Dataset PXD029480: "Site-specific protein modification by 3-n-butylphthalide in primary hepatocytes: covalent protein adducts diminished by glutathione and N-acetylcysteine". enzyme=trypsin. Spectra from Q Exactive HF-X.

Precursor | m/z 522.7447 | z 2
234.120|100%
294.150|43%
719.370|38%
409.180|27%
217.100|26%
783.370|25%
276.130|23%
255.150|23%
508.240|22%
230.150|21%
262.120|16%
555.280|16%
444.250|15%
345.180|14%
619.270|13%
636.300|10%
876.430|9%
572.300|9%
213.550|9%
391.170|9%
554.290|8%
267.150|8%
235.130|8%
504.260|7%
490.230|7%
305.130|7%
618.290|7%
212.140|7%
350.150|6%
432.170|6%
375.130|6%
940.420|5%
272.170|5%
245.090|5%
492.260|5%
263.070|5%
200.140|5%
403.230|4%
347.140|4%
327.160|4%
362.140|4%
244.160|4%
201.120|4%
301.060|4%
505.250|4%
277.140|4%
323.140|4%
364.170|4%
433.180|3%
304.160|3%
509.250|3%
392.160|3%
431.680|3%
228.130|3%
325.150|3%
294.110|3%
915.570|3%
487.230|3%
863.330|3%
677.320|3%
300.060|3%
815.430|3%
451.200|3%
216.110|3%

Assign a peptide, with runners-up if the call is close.
NFFQVDM[+15.9949]K (firm, 98%)

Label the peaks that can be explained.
{"y(2)-CH4SO": 230.150, "a(2)": 234.120, "b(2)-NH3": 245.090, "b(2)": 262.120, "int DM[+15.9949]": 263.070, "y(2)": 294.150, "int VDM[+15.9949]": 362.140, "b(3)-H2O": 391.170, "b(3)-NH3": 392.160, "b(3)": 409.180, "y(4)-H2O": 490.230, "y(4)": 508.240, "y(5)-CH4SO": 572.300, "y(5)-H2O": 618.290, "y(5)-NH3": 619.270, "y(5)": 636.300, "y(6)-CH4SO": 719.370, "y(6)": 783.370}

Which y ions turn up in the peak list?
y2, y4, y5 and y6.

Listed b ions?
b2 and b3.

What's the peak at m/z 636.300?
m/z: 636.300 | Ion: y(5) | Description: the last 5 residues (QVDMK), charge 1+

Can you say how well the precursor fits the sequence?
The calculated m/z equals 522.7446; accordingly, the error equals +0.2 ppm.